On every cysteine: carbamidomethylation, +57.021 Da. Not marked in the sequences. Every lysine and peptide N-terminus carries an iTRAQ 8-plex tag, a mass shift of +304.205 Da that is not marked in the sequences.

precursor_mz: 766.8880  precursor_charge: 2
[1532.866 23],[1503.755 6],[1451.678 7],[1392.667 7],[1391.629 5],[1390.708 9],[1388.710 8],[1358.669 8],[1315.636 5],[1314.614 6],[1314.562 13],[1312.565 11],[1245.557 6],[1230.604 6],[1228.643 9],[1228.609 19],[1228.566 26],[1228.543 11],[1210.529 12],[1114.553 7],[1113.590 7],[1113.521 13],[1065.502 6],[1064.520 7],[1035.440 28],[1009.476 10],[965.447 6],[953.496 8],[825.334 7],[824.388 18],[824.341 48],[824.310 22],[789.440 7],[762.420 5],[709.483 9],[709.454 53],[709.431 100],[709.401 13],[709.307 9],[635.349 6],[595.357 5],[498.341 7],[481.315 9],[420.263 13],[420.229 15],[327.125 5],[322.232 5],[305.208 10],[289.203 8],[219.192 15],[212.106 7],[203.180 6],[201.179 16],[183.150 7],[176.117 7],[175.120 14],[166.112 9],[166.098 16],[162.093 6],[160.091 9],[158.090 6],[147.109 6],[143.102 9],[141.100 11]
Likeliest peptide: DCEDPNPLIR (0.99)
Elemental formula: C57[13C]7H105N18[15N]O22S
Matched intensity: 34%
Cleavages seen: 7 of 9
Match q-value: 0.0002
Identified fragments: 175.120: y1, 498.341: y4, 709.431: y6, 953.496: y8, 1113.521: y9, 709.307: b3, 824.341: b4, 1035.440: b6, 1245.557: b8, 1358.669: b9, 158.090: y1-NH3, 481.315: y4-NH3, 595.357: y5-NH3, 1228.543: b8-NH3

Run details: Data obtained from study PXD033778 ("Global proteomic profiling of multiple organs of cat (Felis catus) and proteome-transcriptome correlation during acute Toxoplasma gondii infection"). Sample source (organism): Felis catus. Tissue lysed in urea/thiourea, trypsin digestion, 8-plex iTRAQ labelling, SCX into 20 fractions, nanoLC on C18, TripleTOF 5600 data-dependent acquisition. The sample: time: 7 days post-infection. Proteolytic enzyme: trypsin. Measured on TripleTOF 5600.